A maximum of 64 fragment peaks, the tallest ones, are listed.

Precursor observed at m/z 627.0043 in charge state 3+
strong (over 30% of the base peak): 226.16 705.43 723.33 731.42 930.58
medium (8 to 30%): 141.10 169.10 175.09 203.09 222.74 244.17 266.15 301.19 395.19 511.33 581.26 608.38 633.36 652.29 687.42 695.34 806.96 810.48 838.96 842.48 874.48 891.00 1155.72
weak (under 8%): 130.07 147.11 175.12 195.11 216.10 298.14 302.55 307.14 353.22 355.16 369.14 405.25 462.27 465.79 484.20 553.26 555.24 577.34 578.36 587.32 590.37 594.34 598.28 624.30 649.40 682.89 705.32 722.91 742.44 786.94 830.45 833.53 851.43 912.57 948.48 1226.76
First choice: MASQPVNNARPPTVQIR (90%)
Molecular formula: C79H135N27O24S
Monoisotopic mass: 1877.9894 Da
Share of listed intensity explained: 24%
Cleavages seen: 7 of 16
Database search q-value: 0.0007
Protein match: GTP-binding protein YPTM2 (KK1_026677, A0A151S9S6)
Order not fixed by the main ion series: S3-Q4, N7-R10, P11-I16
Peaks accounted for:
m/z 175.09: a2
m/z 175.12: y1
m/z 203.09: b2
m/z 633.36: y11++
m/z 682.89: y12++
m/z 722.91: y13-NH3++
m/z 731.42: y13++
m/z 786.94: y14-NH3++
m/z 810.48: y7
m/z 830.45: y15-NH3++
m/z 838.96: y15++
m/z 874.48: y16++

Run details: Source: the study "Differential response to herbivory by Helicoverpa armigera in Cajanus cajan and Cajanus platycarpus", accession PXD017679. Sample origin: Cajanus cajan. The sample: material: leaf. Enzymatic digestion was performed using trypsin. Spectrometer: Q Exactive HF.